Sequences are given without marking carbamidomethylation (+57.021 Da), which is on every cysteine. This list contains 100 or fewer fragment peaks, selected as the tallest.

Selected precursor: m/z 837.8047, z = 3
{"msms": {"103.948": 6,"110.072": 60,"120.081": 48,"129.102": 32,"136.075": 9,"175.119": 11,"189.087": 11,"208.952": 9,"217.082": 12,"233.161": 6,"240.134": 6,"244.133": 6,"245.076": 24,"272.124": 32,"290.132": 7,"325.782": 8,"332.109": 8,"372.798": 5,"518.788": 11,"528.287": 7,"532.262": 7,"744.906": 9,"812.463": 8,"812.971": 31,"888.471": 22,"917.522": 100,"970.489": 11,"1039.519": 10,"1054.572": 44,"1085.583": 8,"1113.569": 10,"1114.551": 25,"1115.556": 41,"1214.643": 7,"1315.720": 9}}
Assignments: 175.12 is y1, 917.52 is y8, 1054.57 is y9, 812.46 is y14^2, 189.09 is b2, 290.13 is b3, 532.26 is b5, 888.47 is b8, 518.79 is y9-H2O^2, 272.12 is b3-H2O, 110.07 is immonium H, 120.08 is immonium F
Candidates, best first: {"STTLEKEVPVIFIHPLNTGLFR": 0.90}
Modifications: none | Molecular formula: C117H187N29O32 | Mass error: +1.0 ppm | Explained intensity: 55% | Bond coverage: 7 of 21 | Source protein: Ral GTPase-activating protein subunit beta (RALGAPB, Q86X10) | Organism: Homo sapiens

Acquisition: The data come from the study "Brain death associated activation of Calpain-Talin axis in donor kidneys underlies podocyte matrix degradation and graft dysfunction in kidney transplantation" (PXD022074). In terms of species, the sample is from Homo sapiens. The sample: run type: fraction series; material: kidney cortex biopsy, pooled; fraction: gel slice 06. For digestion, trypsin was used. The instrument was Q Exactive HF.